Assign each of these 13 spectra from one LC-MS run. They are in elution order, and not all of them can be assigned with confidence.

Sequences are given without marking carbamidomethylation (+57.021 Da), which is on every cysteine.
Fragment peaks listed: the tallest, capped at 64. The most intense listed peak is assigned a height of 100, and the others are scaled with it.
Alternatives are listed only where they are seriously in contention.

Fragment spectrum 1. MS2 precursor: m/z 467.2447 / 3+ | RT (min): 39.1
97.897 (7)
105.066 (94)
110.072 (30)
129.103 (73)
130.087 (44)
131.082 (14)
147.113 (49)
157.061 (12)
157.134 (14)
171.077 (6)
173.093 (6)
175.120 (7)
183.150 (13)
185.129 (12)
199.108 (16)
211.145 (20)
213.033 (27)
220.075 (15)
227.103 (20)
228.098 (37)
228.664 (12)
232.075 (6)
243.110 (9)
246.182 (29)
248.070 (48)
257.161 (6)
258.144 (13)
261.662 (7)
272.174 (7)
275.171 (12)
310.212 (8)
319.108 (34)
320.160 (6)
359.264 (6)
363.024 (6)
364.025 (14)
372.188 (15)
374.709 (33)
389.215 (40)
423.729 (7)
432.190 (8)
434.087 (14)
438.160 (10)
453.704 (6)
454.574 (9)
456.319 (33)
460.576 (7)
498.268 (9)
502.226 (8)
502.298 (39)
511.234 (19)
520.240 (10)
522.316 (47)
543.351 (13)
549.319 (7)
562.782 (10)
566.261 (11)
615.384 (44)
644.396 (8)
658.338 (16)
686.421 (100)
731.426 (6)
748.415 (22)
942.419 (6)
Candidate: EKDDLDPEPLVK via the M+2 peak [60%]; KYSGLCRM(ox)LQK [10%]
The fragments do not clearly separate these candidates.
Fragment annotation for the leading candidate: {"y1-H2O": 129.10, "y1-NH3": 130.09, "y1": 147.11, "y4^2": 228.66, "y2": 246.18, "b2": 258.14, "y3": 359.26, "y4": 456.32, "precursor-H2O^3": 460.58, "b9-H2O^2": 511.23, "b9^2": 520.24, "b8": 942.42}

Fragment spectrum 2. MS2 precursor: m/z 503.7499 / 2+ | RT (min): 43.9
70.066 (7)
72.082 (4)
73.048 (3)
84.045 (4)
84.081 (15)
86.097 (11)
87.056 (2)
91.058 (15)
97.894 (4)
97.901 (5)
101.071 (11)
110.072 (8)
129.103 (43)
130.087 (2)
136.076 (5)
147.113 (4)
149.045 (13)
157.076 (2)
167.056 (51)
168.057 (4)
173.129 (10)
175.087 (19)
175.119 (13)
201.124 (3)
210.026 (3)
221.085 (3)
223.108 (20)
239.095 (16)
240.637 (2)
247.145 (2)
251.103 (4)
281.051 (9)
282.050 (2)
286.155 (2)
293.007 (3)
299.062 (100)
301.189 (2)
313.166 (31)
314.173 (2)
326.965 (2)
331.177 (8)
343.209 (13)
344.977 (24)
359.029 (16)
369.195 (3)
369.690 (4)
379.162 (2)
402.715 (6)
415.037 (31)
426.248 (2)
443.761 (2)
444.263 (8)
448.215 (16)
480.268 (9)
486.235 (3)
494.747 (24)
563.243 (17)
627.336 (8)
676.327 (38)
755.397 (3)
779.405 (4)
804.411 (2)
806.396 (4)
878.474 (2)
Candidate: SYQFHPAR via the M+1 peak [65%]
Fragment annotation: {"immonium P": 70.07, "immonium Q-NH3": 84.05, "immonium Q": 101.07, "immonium H": 110.07, "immonium Y": 136.08, "y1": 175.12, "a2": 223.11, "y4^2": 240.64, "b2": 251.10, "y5^2": 314.17, "y3": 343.21, "y6-NH3^2": 369.69, "b3": 379.16, "y4": 480.27, "y5": 627.34, "y6": 755.40}

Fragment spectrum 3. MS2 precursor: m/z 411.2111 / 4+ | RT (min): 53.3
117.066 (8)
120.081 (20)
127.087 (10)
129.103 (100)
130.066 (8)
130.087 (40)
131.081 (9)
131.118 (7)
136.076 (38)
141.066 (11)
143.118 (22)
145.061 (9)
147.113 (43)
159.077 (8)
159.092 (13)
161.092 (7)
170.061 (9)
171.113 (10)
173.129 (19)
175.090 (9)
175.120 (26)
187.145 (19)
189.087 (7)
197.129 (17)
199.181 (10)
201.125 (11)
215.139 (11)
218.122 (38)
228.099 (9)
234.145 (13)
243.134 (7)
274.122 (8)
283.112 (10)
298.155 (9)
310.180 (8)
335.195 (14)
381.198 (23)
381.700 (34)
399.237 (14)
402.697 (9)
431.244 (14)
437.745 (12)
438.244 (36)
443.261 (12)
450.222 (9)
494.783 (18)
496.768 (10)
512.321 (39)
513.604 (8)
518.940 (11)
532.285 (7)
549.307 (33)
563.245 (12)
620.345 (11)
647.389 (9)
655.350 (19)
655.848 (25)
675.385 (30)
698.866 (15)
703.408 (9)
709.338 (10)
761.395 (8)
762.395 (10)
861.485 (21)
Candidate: SGTSPKRW(ox)IYDTSK [55%]; SGTSP(ox)KRWIYDTSK [20%]
These differ only in where the modification sits.
Fragment annotation for the leading candidate: {"a2": 117.07, "y1-H2O": 129.10, "y1-NH3": 130.09, "immonium Y": 136.08, "b2": 145.06, "y1": 147.11, "y3-H2O^2": 159.09, "b3-H2O": 228.10, "y2": 234.15, "y3": 335.20, "y4": 450.22, "y13^3": 518.94, "y10^2": 655.35, "y10^2 iso1": 655.85, "y11^2": 698.87, "y6-NH3": 709.34}

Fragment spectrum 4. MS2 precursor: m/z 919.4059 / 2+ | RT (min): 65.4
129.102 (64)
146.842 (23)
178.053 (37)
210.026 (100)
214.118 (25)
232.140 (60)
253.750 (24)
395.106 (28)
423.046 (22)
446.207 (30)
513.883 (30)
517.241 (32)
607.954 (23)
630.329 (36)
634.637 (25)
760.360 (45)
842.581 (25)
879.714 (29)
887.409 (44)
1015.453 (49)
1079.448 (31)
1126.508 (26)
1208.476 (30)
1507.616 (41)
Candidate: AMKDAIEGM(ox)N(deam)GQDLDGR [90%]
Fragment annotation: {"y2": 232.14, "b4": 446.21, "b5": 517.24, "b6": 630.33, "y7": 760.36, "precursor-CH4SO^2": 887.41, "y10": 1079.45, "y11": 1208.48, "y14": 1507.62}

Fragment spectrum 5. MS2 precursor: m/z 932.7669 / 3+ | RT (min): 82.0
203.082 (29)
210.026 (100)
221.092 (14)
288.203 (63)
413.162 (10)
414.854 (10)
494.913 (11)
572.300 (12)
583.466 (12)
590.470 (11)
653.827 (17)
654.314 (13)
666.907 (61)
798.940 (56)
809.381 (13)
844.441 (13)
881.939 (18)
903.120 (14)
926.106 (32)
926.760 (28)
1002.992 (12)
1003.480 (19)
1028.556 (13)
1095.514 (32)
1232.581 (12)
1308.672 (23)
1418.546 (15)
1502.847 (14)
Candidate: QGFSGQGQNQTFQQDDQRNVAGDLR via the M+2 peak [65%]; QGFSGQ(deam)GQNQTFQQDDQRNVAGDLR via the M+1 peak [10%]; QGFSGQGQN(deam)QTFQQDDQRNVAGDLR via the M+1 peak [5%]
The 1 Da shift has two readings: isotope or deamidation.
Fragment annotation for the leading candidate: {"y2": 288.20, "y10^2": 572.30, "y15^2": 881.94, "precursor-H2O^3": 926.11, "y17^2": 1002.99, "y9": 1028.56, "y19^2": 1095.51}

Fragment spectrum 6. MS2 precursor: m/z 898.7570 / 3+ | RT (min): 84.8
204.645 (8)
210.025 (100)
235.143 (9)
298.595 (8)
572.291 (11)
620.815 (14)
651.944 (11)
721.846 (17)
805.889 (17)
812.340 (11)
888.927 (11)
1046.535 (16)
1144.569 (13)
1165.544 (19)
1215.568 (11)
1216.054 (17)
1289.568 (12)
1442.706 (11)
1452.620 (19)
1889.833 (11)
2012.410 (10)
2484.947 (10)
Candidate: VYTSSTSYRDEYPPPKNALMCGR via the M+2 peak [60%]
Fragment annotation: {"a2": 235.14, "y10^2": 572.29, "y11^2": 620.82, "y9": 1046.54, "y21^2": 1215.57, "b11": 1289.57, "b12": 1452.62}

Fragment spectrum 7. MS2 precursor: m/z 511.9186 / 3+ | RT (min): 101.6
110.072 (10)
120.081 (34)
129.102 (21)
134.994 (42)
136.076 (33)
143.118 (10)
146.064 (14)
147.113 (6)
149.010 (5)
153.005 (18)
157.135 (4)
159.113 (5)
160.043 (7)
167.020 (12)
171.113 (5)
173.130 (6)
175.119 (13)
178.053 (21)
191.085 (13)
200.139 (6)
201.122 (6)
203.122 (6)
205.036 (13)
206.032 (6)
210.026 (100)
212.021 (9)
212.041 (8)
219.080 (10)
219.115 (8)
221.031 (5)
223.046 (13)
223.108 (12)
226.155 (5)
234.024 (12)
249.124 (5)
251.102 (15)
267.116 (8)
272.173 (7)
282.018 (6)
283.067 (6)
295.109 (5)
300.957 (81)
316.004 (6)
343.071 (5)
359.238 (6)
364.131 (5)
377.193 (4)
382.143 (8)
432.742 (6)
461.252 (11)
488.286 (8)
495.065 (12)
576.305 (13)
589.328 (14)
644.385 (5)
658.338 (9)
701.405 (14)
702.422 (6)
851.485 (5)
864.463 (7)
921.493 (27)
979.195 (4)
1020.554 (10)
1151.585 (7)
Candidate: MSYMVGYGPKFPR via the M+1 peak [99%]
Fragment annotation: {"immonium F": 120.08, "immonium Y": 136.08, "y1": 175.12, "a2": 191.09, "b2": 219.08, "y2": 272.17, "b3-H2O": 364.13, "b3": 382.14, "y7^2": 432.74, "y8^2": 461.25, "y10^2": 576.31, "y5": 644.39, "y6": 701.41, "y7": 864.46, "y8": 921.49, "y9": 1020.55, "y10": 1151.59}

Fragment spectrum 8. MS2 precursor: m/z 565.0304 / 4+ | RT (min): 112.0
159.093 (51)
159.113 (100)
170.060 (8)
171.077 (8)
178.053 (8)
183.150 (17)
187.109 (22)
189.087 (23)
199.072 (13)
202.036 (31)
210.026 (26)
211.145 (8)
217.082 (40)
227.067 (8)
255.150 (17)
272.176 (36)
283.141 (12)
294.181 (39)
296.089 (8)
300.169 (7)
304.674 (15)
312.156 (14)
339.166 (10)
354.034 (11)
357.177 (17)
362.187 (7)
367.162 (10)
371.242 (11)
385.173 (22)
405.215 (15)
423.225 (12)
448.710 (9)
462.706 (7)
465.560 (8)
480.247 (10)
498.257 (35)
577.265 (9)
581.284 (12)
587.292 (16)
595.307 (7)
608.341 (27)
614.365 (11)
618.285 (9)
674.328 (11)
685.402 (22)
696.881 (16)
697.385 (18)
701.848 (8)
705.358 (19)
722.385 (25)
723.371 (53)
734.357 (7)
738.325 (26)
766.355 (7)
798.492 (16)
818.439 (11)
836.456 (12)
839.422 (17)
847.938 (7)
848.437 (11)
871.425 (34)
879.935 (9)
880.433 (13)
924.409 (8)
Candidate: SVSELPIM(ox)HQ(-nh3)DWLNGKEFK [20%]; SVSELPIM(ox)HQDWLN(-nh3)GKEFK [10%]
These differ only in where the modification sits.
Fragment annotation for the leading candidate: {"immonium W": 159.09, "a2": 159.11, "b2": 187.11, "y2": 294.18, "internal NGK": 300.17, "y5^2": 304.67, "b4-H2O": 385.17, "y3-H2O": 405.22, "y3": 423.23, "b5-H2O": 498.26, "y14^3": 581.28, "b6-H2O": 595.31, "y5": 608.34, "y6-NH3": 705.36, "y6": 722.39, "y12-CH4SO^2": 734.36, "y12^2": 766.36, "y7-NH3": 818.44, "y14-CH4SO^2": 839.42, "y14^2": 871.43}

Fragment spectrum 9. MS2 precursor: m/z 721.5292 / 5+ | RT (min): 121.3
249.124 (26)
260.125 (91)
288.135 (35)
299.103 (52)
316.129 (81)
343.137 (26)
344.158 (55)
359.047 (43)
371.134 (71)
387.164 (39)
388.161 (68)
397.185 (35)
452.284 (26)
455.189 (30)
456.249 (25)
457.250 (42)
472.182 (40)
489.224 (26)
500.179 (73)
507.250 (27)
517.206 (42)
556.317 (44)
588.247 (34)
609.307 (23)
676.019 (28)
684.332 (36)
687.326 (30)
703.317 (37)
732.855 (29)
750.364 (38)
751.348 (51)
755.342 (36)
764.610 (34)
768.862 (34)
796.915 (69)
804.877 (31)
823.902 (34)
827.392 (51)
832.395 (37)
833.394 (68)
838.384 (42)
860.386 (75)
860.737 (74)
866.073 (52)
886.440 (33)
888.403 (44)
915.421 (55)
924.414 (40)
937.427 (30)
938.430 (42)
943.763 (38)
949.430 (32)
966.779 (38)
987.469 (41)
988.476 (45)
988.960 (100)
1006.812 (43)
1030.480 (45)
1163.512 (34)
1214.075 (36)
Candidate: AEEGEEKLLEAPM(ox)EFESGGEFGVVEAEKDWSR via the M+3 peak [25%]; AIDCPYPCDTTCHNLIFDFDQSAIEISASSR [20%]
The fragments do not clearly separate these candidates.
Fragment annotation for the leading candidate: {"b7^2": 387.16, "y14^2": 804.88, "y15^2": 833.39, "b15^2": 860.39, "b21^2": 1163.51}

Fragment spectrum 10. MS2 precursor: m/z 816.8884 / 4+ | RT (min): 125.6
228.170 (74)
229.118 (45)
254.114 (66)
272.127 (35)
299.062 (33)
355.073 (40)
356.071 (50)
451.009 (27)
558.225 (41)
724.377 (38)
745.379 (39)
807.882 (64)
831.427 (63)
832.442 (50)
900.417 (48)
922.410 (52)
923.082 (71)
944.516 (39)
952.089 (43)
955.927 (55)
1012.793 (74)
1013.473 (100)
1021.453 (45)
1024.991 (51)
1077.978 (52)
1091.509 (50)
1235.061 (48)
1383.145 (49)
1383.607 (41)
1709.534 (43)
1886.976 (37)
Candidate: VKPSSPAELEALMGPKEYTKFCEEEDAAH via the M+1 peak [60%]
Fragment annotation: {"b2": 228.17, "internal PSS-H2O": 254.11, "internal PSS": 272.13, "b15-H2O^2": 745.38, "y24^3": 922.41, "y16^2": 955.93, "y27^3": 1012.79, "y17^2": 1021.45, "y18^2": 1077.98, "y24^2": 1383.15}

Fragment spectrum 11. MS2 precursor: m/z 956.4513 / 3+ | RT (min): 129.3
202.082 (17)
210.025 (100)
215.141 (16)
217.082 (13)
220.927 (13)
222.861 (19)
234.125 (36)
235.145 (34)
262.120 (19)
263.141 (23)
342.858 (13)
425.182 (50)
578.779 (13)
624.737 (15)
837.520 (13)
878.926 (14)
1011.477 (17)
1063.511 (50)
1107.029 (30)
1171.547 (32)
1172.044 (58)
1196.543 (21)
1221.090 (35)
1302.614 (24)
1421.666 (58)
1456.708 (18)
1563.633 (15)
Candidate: NFYVESPTVQAMTEQDVAMYRTER via the M+2 peak [60%]
Fragment annotation: {"a2": 234.13, "b2": 262.12, "b3": 425.18, "y18^2": 1063.51, "y19^2": 1107.03, "y20^2": 1171.55, "y20^2 iso1": 1172.04, "y21^2": 1221.09, "y22^2": 1302.61}

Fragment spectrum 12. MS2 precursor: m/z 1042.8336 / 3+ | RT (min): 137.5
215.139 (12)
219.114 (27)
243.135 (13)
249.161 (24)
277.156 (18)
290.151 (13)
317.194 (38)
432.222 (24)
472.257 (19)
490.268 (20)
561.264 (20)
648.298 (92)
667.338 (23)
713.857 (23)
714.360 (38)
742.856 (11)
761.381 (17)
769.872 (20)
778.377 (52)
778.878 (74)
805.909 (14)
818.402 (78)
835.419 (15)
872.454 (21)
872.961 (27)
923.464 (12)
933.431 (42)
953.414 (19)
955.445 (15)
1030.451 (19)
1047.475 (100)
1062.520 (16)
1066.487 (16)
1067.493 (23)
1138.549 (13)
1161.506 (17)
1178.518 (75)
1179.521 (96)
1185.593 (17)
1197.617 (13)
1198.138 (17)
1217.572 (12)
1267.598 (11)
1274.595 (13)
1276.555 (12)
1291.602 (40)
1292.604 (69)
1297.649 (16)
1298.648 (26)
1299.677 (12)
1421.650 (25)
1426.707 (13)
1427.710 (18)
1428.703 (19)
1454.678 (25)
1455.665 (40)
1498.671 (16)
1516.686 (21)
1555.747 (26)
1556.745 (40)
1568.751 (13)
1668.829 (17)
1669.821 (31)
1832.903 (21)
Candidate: SEGDLLQNGAYFTSSGAAASGSYARASSLSAK via the M+2 peak [25%]; SEGDLLQN(deam)GAYFTSSGAAASGSYARASSLSAK via the M+1 peak [5%]
The 1 Da shift has two readings: isotope or deamidation.
Fragment annotation for the leading candidate: {"y15^2": 713.86, "y15^2 iso1": 714.36, "y12": 1197.62, "y15": 1426.71, "y15 iso1": 1427.71, "y15 iso2": 1428.70, "y30^2": 1454.68}

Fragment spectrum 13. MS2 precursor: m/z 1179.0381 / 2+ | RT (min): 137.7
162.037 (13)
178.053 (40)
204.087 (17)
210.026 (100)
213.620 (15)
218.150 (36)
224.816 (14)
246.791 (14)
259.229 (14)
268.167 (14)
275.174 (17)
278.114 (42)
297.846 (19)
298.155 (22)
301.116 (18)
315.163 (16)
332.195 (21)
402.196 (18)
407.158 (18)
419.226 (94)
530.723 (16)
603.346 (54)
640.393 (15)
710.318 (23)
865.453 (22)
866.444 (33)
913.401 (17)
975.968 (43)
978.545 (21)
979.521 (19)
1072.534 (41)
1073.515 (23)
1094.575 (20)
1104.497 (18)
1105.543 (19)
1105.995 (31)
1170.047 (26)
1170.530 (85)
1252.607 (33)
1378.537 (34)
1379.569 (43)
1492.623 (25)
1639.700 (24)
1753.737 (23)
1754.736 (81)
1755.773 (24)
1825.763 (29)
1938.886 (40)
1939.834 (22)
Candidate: NYEPQ(deam)RCWEDIFDAISNAK [80%]; NYEPQRCWEDIFDAISNAK via the M+1 peak [5%]
The 1 Da shift has two readings: isotope or deamidation.
Fragment annotation for the leading candidate: {"y2": 218.15, "b2": 278.11, "y3-NH3": 315.16, "y3": 332.20, "y4-NH3": 402.20, "b3": 407.16, "y4": 419.23, "y6": 603.35, "y8": 865.45, "y16^2": 975.97, "y9": 978.55, "b18^2": 1106.00, "precursor-H2O^2": 1170.05, "precursor-NH3^2": 1170.53, "b11": 1492.62, "b12": 1639.70, "b13": 1754.74, "b14": 1825.76}

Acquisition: The biological source of the sample is Arabidopsis thaliana. Co-immunoprecipitation with tagged NEXT complex subunits (ZCCHC8A, ZCCHC8B, RBM7) and SERRATE from Arabidopsis flowers was used to identify interaction partners, compared with control IPs in wild-type Col-0. The study tests whether SERRATE recruits the nuclear exosome targeting complex to degrade primary miRNA precursors. Protease for the digest: trypsin. Mass spectrometer used: Q Exactive.